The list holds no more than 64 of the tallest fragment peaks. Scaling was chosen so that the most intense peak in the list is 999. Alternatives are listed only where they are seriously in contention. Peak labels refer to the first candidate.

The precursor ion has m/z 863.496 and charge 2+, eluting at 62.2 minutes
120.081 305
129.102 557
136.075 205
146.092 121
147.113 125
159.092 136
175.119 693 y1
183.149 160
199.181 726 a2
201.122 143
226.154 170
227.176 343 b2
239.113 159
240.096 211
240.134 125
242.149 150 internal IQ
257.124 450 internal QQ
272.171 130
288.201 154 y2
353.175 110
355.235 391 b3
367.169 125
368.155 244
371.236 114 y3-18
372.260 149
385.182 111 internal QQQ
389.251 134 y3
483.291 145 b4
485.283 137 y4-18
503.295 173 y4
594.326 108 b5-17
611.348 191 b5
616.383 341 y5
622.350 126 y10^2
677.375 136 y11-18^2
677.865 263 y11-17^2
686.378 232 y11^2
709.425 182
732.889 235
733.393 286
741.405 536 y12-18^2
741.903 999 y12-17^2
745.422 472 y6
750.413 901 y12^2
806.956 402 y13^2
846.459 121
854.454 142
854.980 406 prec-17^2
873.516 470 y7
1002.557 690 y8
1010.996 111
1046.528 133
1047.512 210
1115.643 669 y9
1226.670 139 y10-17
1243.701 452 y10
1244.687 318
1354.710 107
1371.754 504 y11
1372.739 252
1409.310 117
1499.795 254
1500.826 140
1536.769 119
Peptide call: LIQQQLEKELNTLR - very high, 99%
Molecular formula: C75H132N22O24
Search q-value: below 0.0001
Protein match: Signal recognition particle receptor subunit beta (SRPRB, Q9Y5M8)
Organism: Homo sapiens
Residues the ladder does not order: none

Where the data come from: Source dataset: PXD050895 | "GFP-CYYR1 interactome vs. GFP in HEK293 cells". Organism of origin: Homo sapiens. The sample: strain: HEK293; material: cell lysate; extract: GFP-Trap affinity pull-down. Enzyme: trypsin. Mass spectrometer: Q Exactive HF-X. Fragmentation method: HCD.